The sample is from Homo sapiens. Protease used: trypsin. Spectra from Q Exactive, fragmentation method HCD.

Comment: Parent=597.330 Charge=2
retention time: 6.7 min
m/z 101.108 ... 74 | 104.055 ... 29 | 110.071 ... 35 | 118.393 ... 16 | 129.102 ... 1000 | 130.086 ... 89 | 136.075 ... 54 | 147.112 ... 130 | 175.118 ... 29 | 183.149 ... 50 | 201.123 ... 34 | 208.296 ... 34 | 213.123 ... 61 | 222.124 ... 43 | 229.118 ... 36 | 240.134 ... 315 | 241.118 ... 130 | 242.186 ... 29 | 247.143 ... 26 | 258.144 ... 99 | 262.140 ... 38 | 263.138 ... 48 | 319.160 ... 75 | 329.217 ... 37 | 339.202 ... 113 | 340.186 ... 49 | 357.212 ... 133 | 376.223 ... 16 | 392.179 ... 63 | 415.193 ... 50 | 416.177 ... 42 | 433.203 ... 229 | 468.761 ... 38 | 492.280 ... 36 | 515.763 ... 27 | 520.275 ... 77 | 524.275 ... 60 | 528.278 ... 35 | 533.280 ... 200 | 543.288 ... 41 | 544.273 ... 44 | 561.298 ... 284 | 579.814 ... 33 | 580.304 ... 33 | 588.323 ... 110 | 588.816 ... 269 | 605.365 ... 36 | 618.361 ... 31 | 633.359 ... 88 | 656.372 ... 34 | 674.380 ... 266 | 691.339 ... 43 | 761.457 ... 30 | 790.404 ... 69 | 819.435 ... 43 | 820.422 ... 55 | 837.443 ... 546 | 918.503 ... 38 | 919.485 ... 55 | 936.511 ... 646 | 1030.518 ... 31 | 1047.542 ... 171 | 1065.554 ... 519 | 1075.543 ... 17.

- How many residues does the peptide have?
  Its length is 10 residues.

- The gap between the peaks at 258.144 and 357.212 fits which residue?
  The spacing of 99.068 matches valine (V), whose residue mass is 99.068.

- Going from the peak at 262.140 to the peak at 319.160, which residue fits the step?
  Gap of 57.020 observed, consistent with residue mass 57.021 for glycine (G).

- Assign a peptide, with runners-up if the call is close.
  KEVYIKNGDK - 0.99

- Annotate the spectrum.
  a1 (101.108), y1-18 (129.102), y1-17 (130.086), immonium Y (136.075), y1 (147.112), int. EV-28 (201.123), int. EV (229.118), b2-18 (240.134), b2-17 (241.118), int. IK (242.186), b2 (258.144), y2 (262.140), int. VY (263.138), y3 (319.160), a3 (329.217), b3-18 (339.202), b3-17 (340.186), b3 (357.212), int. VYI (376.223), int. EVY (392.179), y4-18 (415.193), y4-17 (416.177), y4 (433.203), y8^2+ (468.761), a4 (492.280), b9-17^2+ (515.763), b4 (520.275), b9^2+ (524.275), y9^2+ (533.280), y5-18 (543.288), y5-17 (544.273), y5 (561.298), prec-18^2+ (588.323), prec-17^2+ (588.816), a5 (605.365), b5 (633.359), y6-18 (656.372), y6 (674.380), b6 (761.457), y7-18 (819.435), y7-17 (820.422), y7 (837.443), y8-18 (918.503), y8-17 (919.485), y8 (936.511), b9-17 (1030.518), b9 (1047.542), y9 (1065.554)

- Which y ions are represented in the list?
  y1, y2, y3, y4, y5, y6, y7, y8 and y9.